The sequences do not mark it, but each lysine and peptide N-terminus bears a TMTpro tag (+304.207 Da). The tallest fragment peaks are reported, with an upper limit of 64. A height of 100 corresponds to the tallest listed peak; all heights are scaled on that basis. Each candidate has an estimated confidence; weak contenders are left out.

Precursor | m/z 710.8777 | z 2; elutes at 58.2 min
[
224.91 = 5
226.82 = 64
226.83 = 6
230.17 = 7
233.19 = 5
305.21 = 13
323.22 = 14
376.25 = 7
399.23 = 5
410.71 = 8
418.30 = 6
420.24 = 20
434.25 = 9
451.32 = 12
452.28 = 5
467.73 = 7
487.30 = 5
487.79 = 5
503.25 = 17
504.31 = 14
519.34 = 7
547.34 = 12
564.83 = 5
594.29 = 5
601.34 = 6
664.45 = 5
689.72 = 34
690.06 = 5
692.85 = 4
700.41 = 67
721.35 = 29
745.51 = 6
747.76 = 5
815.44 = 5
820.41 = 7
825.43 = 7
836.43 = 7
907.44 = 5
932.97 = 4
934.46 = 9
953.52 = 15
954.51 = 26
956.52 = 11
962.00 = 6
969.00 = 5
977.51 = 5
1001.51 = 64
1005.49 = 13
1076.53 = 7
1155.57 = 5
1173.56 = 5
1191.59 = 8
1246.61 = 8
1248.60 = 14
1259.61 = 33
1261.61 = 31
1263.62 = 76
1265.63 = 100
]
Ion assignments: 305.21 [whole tag] | 399.23 [y4-NH3+] | 420.24 [b1+] | 487.30 [y5+] | 601.34 [y6+] | 700.41 [y7+] | 721.35 [b3+] | 815.44 [y8+] | 820.41 [b4+] | 934.46 [b5+] | 1001.51 [y9+] | 1005.49 [b6+] | 1076.53 [b7+]
Best hit: DWDVNAAAVR (confidence 99%)
Mods: only the fixed ones; Precursor error: -1.6 ppm; Cleavages seen: 7 of 9; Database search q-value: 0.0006; Precursor neutral mass: 1419.741 Da

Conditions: The digest was prepared with trypsin. Source instrument: Orbitrap Fusion Lumos.